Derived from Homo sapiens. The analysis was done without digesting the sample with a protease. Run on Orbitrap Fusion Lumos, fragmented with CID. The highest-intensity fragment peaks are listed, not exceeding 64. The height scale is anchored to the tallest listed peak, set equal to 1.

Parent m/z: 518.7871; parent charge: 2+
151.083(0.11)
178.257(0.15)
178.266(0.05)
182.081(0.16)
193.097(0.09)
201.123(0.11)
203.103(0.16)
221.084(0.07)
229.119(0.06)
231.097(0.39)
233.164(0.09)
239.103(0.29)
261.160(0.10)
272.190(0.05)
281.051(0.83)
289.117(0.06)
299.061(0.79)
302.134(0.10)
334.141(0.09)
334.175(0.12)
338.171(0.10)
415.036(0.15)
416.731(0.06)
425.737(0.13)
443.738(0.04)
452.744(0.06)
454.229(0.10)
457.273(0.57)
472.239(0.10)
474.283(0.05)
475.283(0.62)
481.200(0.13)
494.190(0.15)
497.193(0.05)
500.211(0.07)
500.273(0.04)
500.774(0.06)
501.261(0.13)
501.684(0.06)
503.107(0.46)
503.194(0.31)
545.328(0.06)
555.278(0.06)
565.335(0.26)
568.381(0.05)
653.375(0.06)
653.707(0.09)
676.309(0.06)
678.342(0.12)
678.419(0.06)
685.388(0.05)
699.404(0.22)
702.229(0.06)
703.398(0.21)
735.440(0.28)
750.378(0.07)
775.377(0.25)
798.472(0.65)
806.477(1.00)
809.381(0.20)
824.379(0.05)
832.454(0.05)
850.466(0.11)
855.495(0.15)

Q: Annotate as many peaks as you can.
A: 182.081: y(1); 239.103: y(2); 338.171: y(3); 565.335: y(5); 678.419: y(6); 735.440: y(7); 806.477: y(8); 231.097: b(2); 302.134: b(3); 472.239: b(5); 699.404: b(7); 798.472: b(8); 855.495: b(9); 454.229: b(5)-18; 203.103: a(2)

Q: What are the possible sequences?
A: TEAGLKVVGY
ID confidence: 0.99
Likely interfering peptide: DAFGTGIVEK, 2+, precursor 518.77. Ions: 334.141: b(3); 545.328: y(5); 703.398: y(7); 850.466: y(8)